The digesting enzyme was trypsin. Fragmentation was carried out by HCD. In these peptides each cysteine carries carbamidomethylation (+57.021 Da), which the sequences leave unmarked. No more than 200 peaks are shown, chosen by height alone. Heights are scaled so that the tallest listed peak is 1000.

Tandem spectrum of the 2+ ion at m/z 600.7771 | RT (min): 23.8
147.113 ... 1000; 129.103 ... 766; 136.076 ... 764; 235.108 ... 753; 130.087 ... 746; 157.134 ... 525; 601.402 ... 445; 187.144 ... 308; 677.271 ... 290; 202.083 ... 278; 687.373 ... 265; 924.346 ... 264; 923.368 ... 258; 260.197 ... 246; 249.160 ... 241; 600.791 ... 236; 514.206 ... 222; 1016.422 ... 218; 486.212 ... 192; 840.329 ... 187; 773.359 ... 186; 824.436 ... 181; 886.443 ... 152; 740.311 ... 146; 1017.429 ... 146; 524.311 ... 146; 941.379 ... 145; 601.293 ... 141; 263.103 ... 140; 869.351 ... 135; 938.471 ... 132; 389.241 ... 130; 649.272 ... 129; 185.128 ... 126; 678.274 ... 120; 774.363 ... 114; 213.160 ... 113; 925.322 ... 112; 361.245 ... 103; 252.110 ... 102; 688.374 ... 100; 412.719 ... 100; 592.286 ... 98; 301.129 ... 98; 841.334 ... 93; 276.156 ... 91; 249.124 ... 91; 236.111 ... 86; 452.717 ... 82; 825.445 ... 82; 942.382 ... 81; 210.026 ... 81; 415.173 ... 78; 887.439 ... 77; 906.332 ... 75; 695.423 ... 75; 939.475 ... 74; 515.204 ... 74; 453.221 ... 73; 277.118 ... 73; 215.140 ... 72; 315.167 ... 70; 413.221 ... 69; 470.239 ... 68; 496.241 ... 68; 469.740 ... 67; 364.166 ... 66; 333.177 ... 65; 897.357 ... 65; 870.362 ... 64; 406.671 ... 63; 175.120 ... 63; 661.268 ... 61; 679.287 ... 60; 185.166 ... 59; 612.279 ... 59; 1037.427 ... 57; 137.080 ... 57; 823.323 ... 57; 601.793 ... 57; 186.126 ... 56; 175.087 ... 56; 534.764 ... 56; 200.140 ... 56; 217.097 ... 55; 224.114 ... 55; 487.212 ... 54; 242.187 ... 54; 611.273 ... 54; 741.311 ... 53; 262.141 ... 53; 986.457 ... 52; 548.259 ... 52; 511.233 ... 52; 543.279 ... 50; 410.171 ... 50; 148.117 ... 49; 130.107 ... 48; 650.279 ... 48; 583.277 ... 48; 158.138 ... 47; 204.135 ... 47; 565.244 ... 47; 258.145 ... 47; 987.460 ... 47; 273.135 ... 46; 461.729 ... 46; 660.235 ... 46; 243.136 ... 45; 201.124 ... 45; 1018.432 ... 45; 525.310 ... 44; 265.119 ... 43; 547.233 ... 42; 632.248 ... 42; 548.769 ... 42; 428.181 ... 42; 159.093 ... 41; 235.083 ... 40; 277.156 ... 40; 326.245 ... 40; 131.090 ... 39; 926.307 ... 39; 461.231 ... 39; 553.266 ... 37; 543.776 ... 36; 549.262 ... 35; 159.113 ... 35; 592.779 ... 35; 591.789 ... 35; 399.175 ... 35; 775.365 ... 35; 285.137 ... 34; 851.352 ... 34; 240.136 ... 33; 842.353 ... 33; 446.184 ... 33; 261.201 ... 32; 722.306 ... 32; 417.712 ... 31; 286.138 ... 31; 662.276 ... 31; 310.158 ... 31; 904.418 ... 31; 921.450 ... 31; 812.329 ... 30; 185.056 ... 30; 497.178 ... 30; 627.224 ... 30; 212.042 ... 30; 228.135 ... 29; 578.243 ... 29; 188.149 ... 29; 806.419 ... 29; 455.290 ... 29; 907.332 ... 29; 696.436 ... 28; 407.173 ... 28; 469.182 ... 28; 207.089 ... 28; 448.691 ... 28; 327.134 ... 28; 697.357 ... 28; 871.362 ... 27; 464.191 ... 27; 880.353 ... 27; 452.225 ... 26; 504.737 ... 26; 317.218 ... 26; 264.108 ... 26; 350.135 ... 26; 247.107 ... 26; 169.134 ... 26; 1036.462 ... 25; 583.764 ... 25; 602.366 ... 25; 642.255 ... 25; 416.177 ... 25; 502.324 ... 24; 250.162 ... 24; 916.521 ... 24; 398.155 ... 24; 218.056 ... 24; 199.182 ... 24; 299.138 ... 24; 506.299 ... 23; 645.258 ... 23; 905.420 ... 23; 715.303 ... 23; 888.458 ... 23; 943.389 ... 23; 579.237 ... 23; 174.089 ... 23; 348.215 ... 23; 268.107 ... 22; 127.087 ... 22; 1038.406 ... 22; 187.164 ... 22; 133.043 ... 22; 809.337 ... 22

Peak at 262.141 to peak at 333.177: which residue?
Delta = 71.036; match: alanine (A) (residue mass 71.037).

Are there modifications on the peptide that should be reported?
Negative.

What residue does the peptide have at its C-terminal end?
Lysine [K].

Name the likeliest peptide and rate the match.
AIFEEDYADK
Conf.: firm, 99%

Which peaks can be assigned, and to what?
147.113 y1
129.103 y1-18
136.076 immonium Y
130.087 y1-17
157.134 a2
1016.422 y8
740.311 y6
1017.429 y8 M+1
869.351 y7
185.128 b2
315.167 y3-18
496.241 y4
333.177 y3
870.362 y7 M+1
137.080 immonium Y M+1
611.273 y5
741.311 y6 M+1
262.141 y2
148.117 y1 M+1
130.107 y1-18 M+1
158.138 a2 M+1
1018.432 y8 M+2
131.090 y1-17 M+1
722.306 y6-18
871.362 y7 M+2
350.135 internal-DYA
Further peaks fit a co-eluting peptide: DFNHYYTLK, charge 2, m/z 600.79; its peaks: y2 260.197, b2 263.103, y3 361.245, b4 514.206, y4 524.311, b5 677.271, y5 687.373, y6 824.436, b6 840.329, y7 938.471, b7 941.379